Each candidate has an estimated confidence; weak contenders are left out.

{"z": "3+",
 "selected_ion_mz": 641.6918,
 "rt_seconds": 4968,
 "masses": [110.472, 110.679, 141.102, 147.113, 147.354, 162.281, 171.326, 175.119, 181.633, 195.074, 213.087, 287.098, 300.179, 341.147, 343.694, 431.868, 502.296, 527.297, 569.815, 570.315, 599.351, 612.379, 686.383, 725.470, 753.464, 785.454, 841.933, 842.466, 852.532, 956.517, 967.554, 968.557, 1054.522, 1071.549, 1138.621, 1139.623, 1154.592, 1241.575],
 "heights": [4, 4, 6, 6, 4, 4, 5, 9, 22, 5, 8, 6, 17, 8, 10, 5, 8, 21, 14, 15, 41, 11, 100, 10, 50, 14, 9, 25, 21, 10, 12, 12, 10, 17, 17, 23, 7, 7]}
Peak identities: 175.12 y1 +R, 502.30 y4 +EVV, 599.35 y5 +P, 300.18 y5²⁺, 686.38 y6 +S, 343.69 y6²⁺, 785.45 y7 +V, 842.47 y8 +G, 956.52 y9 +N, 1071.55 y10 +D, 527.30 b4, 753.46 b6 +LL, 852.53 b7 +V, 967.55 b8 +D, 1138.62 b10 +NG, 569.82 b10²⁺, 1054.52 y10-NH3, 725.47 a6, 287.10 internal DNG, 570.32 b10²⁺ isotope, 968.56 b8 isotope, 1139.62 b10 isotope
Peptide: RLEQLLVDNGVSPEVVR, 0.99
Formula: C83H143N25O27 | Precursor mass error: -2.6 ppm | Intensity explained: 80% | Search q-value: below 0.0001 | Measured neutral mass: 1922.054 Da | Order not fixed by the main ion series: R1-Q4, E14-V16

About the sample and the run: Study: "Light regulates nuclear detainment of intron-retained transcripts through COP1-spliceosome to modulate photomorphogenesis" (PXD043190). The biological material was derived from Arabidopsis thaliana. The sample: genotype: DCS2 overexpression (YFP tag); treatment: immunoprecipitation bait DCS2 (YFP tag). Protease: trypsin. Acquisition: HCD on Orbitrap Fusion.